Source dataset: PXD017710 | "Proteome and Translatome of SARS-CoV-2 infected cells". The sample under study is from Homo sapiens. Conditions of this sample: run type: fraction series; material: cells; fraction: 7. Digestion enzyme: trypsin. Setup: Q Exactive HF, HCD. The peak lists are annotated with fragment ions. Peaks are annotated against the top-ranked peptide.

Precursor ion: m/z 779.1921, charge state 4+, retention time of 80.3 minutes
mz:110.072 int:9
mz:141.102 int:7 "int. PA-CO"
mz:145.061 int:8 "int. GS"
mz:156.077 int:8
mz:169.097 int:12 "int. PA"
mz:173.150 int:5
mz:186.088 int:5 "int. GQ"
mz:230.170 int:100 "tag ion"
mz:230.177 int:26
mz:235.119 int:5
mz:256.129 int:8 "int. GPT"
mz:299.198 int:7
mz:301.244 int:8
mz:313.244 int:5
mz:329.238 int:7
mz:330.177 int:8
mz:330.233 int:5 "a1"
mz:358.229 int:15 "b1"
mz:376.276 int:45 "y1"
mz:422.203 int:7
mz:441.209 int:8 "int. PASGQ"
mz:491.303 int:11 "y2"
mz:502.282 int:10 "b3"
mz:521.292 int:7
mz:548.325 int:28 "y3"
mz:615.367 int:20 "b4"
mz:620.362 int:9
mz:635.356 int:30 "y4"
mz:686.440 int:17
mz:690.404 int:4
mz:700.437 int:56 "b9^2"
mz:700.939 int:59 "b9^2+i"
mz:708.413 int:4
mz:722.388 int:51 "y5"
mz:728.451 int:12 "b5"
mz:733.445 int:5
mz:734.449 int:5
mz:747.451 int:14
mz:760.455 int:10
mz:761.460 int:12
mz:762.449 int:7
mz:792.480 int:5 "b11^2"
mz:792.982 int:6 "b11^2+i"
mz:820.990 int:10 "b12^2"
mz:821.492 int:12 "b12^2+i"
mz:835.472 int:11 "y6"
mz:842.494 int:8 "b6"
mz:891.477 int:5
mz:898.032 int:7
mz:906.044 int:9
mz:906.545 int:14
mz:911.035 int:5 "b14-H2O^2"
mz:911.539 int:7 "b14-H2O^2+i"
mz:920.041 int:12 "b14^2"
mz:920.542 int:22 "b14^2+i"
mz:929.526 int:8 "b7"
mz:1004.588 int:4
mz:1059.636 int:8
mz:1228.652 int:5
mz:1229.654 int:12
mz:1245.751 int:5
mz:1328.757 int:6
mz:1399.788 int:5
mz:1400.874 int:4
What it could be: {"(+229.16)-QGSLINSLK(+229.16)PSGPTPASGQLSSGDK(+229.16)": "99%"}
Molecular formula: C126[13C]12H232N33[15N]3O44
Backbone bonds with an ion: 16 of 24
Source protein: Nuclear pore complex protein Nup214 (NUP214, P35658)
Protein positions: 1165-1189
Neutral mass: 3112.739 Da